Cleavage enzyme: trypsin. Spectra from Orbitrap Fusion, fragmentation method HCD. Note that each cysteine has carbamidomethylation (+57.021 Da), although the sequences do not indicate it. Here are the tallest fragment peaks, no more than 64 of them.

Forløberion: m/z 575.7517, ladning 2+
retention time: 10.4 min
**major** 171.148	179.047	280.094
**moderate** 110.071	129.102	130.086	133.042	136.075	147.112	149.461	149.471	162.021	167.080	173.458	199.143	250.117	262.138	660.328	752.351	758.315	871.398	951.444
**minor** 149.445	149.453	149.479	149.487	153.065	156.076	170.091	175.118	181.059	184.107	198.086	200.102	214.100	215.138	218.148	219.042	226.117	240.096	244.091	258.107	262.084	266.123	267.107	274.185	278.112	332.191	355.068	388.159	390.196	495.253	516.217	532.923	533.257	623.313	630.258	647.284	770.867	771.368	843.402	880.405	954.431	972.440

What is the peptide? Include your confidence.
- YSHQGGQITC (0.99)

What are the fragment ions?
{"immonium H": 110.071, "immonium C(cam)": 133.042, "immonium Y": 136.075, "y1": 179.047, "y2-H2O": 262.084, "y2": 280.094, "b3": 388.159, "b4": 516.217, "b6": 630.258, "b7": 758.315, "a8": 843.402, "b8": 871.398, "b9-H2O": 954.431, "b9": 972.440}

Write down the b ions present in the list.
b3, b4, b6, b7, b8 and b9.

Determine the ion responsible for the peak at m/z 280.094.
m/z 280.094 is assigned as y2, that is, the last 2 residues (TC), charge 1+.

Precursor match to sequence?
The theoretical value, m/z 575.7509, yields a relative error of +1.3 ppm.